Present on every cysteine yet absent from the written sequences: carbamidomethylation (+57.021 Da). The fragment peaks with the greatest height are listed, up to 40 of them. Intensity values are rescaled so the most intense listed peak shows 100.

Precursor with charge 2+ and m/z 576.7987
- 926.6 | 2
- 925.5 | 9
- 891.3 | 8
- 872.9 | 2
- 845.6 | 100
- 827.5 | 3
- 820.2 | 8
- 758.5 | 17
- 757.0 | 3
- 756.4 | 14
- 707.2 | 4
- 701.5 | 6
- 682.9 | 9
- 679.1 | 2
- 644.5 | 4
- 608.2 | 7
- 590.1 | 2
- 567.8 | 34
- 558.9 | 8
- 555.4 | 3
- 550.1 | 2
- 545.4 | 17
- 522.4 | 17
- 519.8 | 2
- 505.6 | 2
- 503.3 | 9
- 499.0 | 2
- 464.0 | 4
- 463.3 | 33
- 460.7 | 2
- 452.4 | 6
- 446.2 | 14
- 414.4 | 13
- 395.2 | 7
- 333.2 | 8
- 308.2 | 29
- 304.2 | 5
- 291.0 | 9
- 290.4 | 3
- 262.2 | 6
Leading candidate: FCSGGVVLASR 99%
Modifications: only the fixed ones
Chemical formula: C49H81N15O15S
Error: +6.2 ppm
Share of listed intensity explained: 66%
Backbone bonds with an ion: 9 of 10
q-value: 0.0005
Source protein: H+-exporting ATPase (Os01g0659200, A2ZW71)
Position in protein: 185-195
Protein's organism: Oryza sativa
Order not fixed by the main ion series: S10-R11
Ion assignments: 262.2 [y2], 308.2 [b2], 333.2 [y3], 395.2 [b3], 414.4 [y9-H2O^2], 446.2 [y4], 503.3 [y10^2], 545.4 [y5], 567.8 [parent-H2O^2], 608.2 [b6], 644.5 [y6], 701.5 [y7], 707.2 [b7], 758.5 [y8], 827.5 [y9-H2O], 845.6 [y9], 891.3 [b9]

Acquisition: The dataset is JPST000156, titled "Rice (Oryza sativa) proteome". organism=Oryza sativa. The digesting enzyme was trypsin. Instrument | LTQ Orbitrap. Fragment tolerance: 0.5 m/z.